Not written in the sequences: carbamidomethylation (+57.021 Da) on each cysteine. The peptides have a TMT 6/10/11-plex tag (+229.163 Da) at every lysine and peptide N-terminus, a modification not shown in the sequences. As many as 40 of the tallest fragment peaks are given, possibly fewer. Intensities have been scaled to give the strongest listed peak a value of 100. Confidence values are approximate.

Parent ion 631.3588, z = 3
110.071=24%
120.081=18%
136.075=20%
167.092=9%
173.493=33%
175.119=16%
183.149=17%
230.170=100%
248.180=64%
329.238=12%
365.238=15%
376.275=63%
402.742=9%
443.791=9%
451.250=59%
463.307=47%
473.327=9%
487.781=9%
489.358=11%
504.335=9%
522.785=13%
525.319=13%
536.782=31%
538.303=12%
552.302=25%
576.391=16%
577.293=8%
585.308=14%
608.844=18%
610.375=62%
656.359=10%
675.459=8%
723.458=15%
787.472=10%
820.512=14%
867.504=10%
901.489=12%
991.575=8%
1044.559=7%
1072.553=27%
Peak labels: 120.081 immonium F, 230.170 tag ion, 376.275 y1, 451.250 b6++, 463.307 y2, 487.781 y7-NH3++, 536.782 b8++, 585.308 b9++, 610.375 y3, 656.359 b4-NH3, 723.458 y4, 820.512 y5, 901.489 b6, 991.575 y7, 1044.559 a8, 1072.553 b8
Sequence: RAESLN(+0.98)GNPLFSK
Conf.: high
Monoisotopic mass: 1891.0569 Da | Precursor mass error: -1.2 ppm | Matched intensity: 56% | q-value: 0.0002 | Precursor neutral mass: 1891.055 Da | Order taken from the database: R1-N6, G7-N8

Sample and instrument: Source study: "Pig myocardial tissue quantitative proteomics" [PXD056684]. In terms of species, the sample is from Sus scrofa domesticus. Experimental condition: strain: Large White; material: myocardial tissue. Protein digestion was performed with trypsin. Instrument: Orbitrap Fusion, HCD.